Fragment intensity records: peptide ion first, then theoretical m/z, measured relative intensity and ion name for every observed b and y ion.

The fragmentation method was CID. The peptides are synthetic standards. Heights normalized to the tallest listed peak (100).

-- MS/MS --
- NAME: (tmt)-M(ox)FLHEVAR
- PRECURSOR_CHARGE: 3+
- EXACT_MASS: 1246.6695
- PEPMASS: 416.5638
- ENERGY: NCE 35
Mass Int. Annotation
123.582 1.00 y2++
175.119 8.00 y1
246.156 5.00 y2
306.167 54.00 y5++
345.224 38.99 y3
362.709 2.00 y6++
377.206 8.00 b1
387.712 32.01 b4++
436.243 1.00 y7++
452.233 26.00 b5++
474.267 100.00 y4
501.768 8.00 b6++
524.274 32.01 b2
537.286 7.00 b7++
611.326 37.99 y5
637.358 34.01 b3

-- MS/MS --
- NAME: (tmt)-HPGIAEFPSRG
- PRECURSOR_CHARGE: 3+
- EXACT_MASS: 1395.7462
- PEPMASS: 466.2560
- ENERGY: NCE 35
Mass Int. Annotation
208.616 7.00 y4++
232.140 1.00 y2
261.155 12.00 b3++
282.150 7.00 y5++
317.697 34.01 b4++
319.172 4.00 y3
353.216 34.01 b5++
367.229 45.00 b1
382.190 2.00 y7++
416.225 56.98 y4
417.737 100.00 b6++
438.732 2.00 y8++
491.271 32.01 b7++
515.769 64.99 y10++
521.303 11.00 b3
563.294 37.01 y5
634.387 11.00 b4
692.336 24.00 y6
705.424 4.00 b5
763.373 18.01 y7
834.467 4.00 b6
876.457 2.00 y8
981.536 1.00 b7

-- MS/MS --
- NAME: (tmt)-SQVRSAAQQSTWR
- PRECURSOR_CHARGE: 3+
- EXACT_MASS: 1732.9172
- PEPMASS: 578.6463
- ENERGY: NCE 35
Mass Int. Annotation
175.119 8.45 y1
317.202 4.23 b1
350.719 36.62 b4++
361.198 8.45 y2
394.235 16.91 b5++
403.201 2.82 y6++
429.753 12.67 b6++
445.261 23.94 b2
462.246 9.86 y3
465.272 12.67 b7++
529.301 35.21 b8++
544.329 21.13 b3
549.278 28.17 y4
593.331 30.98 b9++
595.805 2.82 y10++
636.847 40.84 b10++
645.339 12.67 y11++
677.337 23.94 y5
687.370 100.00 b11++
700.430 2.82 b4
709.368 11.27 y12++
780.410 49.29 b12++
787.462 2.82 b5
805.395 19.71 y6
876.432 15.49 y7
929.537 2.82 b7
947.469 11.27 y8
1034.501 18.31 y9
1057.595 2.82 b8
1373.733 1.41 b11

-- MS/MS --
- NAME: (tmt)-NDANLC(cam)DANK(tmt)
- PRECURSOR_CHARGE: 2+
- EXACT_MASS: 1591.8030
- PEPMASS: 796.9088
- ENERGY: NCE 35
Mass Int. Annotation
344.213 20.23 b1
376.276 48.32 y1
418.710 1.12 y5++
459.240 59.57 b2
475.252 16.86 y6++
490.319 2.25 y2
530.277 15.73 b3
561.356 98.88 y3
567.792 8.99 y8++
625.306 25.85 y9++
644.320 26.98 b4
676.383 37.08 y4
757.404 39.33 b5
836.413 30.35 y5
917.435 7.87 b6
949.497 21.35 y6
1032.462 100.00 b7
1063.540 12.36 y7
1103.499 11.24 b8
1134.578 51.71 y8
1217.542 7.87 b9
1249.604 29.22 y9

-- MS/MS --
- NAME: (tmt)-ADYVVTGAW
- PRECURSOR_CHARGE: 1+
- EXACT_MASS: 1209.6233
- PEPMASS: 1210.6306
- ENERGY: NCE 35
Mass Int. Annotation
416.234 20.00 b2
579.298 22.00 b3
678.366 46.00 b4
777.434 50.98 b5
878.482 28.00 b6
935.504 35.01 b7
1006.541 100.00 b8

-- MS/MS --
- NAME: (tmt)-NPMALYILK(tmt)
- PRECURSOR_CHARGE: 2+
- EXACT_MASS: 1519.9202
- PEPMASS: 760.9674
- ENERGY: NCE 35
Mass Int. Annotation
344.213 62.01 b1
376.276 40.99 y1
441.266 6.00 b2
475.318 1.00 y6++
489.360 46.00 y2
572.306 18.01 b3
589.364 3.00 y8++
602.444 33.01 y3
643.344 60.01 b4
756.428 1.00 b5
765.507 18.01 y4
878.591 27.00 y5
919.491 31.01 b6
949.628 20.00 y6
1032.575 29.00 b7
1080.669 7.00 y7
1145.659 22.00 b8
1177.722 100.00 y8

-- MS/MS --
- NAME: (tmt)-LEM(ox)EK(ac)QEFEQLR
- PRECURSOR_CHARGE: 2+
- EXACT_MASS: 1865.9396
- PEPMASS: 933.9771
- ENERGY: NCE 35
Mass Int. Annotation
288.203 3.00 y2
343.254 45.00 b1
416.262 50.98 y3
472.297 87.99 b2
523.773 3.00 b6++
545.304 18.99 y4
560.293 2.00 y8++
588.294 17.00 b7++
619.332 15.00 b3
661.829 5.00 b8++
692.373 100.00 y5
698.332 4.00 y10++
726.350 2.00 b9++
748.375 41.99 b4
762.854 2.00 y11++
821.415 34.01 y6
846.921 11.00 b11++
918.480 34.01 b5
949.474 32.01 y7
1046.539 30.00 b6
1119.579 91.02 y8
1175.582 56.98 b7
1248.622 39.99 y9
1322.650 18.99 b8
1395.657 34.01 y10
1451.693 37.99 b9
1524.700 34.01 y11
1579.751 10.00 b10
1692.835 24.00 b11